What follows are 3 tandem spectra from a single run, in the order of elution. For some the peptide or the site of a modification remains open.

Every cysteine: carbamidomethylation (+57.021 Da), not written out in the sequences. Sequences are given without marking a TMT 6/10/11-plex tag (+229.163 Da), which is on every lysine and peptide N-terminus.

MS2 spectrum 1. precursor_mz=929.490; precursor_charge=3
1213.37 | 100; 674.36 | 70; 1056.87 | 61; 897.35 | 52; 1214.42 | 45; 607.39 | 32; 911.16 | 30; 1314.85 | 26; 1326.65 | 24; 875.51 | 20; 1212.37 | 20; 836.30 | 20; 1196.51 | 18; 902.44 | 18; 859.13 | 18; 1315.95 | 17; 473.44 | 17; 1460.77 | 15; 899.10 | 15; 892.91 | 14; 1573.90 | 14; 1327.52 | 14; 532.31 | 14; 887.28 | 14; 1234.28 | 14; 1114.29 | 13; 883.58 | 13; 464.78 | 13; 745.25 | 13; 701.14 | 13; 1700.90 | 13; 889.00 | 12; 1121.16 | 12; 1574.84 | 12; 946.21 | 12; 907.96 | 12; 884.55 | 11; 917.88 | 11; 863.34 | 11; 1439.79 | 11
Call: NTNDANSCQIIIPQNQVN[Deamidated]RK
Estimated confidence: very likely
Alternatives: nothing close
Calculated mass: 2785.4547 Da
Fragment ions:
532.31: y2
1213.37: y8
607.39: y8 2+
1326.65: y9
1439.79: y10
1056.87: y16 2+
745.25: b5
859.13: b6
946.21: b7
1234.28: b9
1460.77: b11
1573.90: b12
836.30: b13 2+
1196.51: y8-NH3
674.36: b10 2+ or b4
1214.42: y8 isotope
1327.52: y9 isotope
1574.84: b12 isotope

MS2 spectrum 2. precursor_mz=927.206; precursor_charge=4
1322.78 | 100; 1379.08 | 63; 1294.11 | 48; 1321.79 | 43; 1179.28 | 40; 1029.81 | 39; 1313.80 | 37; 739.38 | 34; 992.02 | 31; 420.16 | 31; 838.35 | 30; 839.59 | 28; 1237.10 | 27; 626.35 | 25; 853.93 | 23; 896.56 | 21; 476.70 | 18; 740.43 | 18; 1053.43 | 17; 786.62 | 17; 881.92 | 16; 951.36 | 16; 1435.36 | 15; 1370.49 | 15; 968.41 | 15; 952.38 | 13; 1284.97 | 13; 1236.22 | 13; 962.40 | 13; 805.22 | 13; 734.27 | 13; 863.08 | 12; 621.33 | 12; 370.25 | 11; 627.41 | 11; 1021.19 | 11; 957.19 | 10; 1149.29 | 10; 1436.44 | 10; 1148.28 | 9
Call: NNPAIVIIGNN[Deamidated]GQIHYDHQNDGASQALASCQR
Estimated confidence: long shot
Alternatives: NNPAIVIIGNNGQIHYDHQN[Deamidated]DGASQALASCQR, long shot; NNPAIVIIGNNGQIHYDHQNDGASQ[Deamidated]ALASCQR, long shot; NNPAIVIIGN[Deamidated]NGQIHYDHQNDGASQALASCQR, long shot
The doubt is over which residue is modified.
Fragment ions (top candidate):
621.33: y5
734.27: y6
805.22: y7
1148.28: y11
1029.81: y18 2+
1236.22: y22 2+
1321.79: y24 2+
626.35: b4
739.38: b5
370.25: b5 2+
838.35: b6
951.36: b7
627.41: b4 isotope
740.43: b5 isotope

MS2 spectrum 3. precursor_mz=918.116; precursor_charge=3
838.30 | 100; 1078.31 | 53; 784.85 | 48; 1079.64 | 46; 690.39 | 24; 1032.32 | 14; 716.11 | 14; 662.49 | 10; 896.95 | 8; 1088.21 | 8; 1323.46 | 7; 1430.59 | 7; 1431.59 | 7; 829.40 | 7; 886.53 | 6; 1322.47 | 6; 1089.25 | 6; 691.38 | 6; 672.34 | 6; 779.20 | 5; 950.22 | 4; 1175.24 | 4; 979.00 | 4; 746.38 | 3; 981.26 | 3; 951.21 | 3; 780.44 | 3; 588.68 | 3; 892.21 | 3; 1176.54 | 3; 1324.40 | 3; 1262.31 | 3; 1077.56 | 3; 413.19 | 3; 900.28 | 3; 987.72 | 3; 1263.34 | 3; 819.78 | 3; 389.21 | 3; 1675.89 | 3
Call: VM[Oxidation]TIPYQPM[Dioxidation]PASSPVICAGGQDR
Estimated confidence: long shot
Alternatives: nothing close
Fragment ions:
838.30: y16 2+
1032.32: y19 2+
1088.21: y20 2+
690.39: b4
950.22: b6
1078.31: b7
1175.24: b8
1079.64: y20-H2O 2+ or y20-NH3 2+
691.38: b4 isotope

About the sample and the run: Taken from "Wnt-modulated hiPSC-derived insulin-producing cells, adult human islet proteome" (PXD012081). Sampled organism(s): Homo sapiens. The sample: run type: fraction series; material: hiPSC-derived pancreatic endocrine cells and adult pancreatic islets (mixed in TMT pool); extract: basic pH reversed-phase peptide fraction. Protease: trypsin. Tandem mass spectra were obtained on Orbitrap Fusion by means of CID fragmentation. Low-resolution MS/MS; allow 0.5 m/z on fragment masses.